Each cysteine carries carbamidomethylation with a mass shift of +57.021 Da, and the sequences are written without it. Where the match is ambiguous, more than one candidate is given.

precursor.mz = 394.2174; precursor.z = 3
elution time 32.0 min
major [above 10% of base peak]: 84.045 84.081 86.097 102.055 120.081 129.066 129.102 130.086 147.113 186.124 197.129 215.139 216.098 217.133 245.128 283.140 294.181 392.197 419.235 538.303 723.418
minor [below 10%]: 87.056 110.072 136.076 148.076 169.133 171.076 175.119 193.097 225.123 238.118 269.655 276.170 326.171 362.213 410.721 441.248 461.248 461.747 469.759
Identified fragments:
y1+ +K 147.113
y2+ +F 294.181
y3+ +F 441.248
y4+ +P 538.303
y4++ 269.655
y6+ +GK 723.418
y6++ 362.213
y7++ +N 419.235
y8++ +T 469.759
y1-H2O+ 129.102
y1-NH3+ 130.086
y2-H2O+ 276.170
y7-NH3++ 410.721
y8-NH3++ 461.248
b2-H2O+ 225.123
b3-H2O+ 326.171
a1+ 102.055
a2+ 215.139
internal GK 186.124
internal TN 216.098
internal PF-CO 217.133
internal PF 245.128
internal PFF 392.197
immonium E-H2O 84.045
immonium K-NH3 84.081
immonium L/I 86.097
immonium N 87.056
immonium F 120.081
y8-NH3++ isotope 461.747
Matches: {"EITNGKPFFK": "99%"}
Mass error: +1.3 ppm
Bonds covered: 7 of 9
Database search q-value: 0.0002

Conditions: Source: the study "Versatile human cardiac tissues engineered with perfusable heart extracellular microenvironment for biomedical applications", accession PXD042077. The sample analysed here came from Sus scrofa domesticus. Recorded for this sample: material: decellularized heart extracellular matrix hydrogel. The digestion used trypsin. The peptide ions were fragmented by HCD; the mass spectrometer was Q Exactive HF.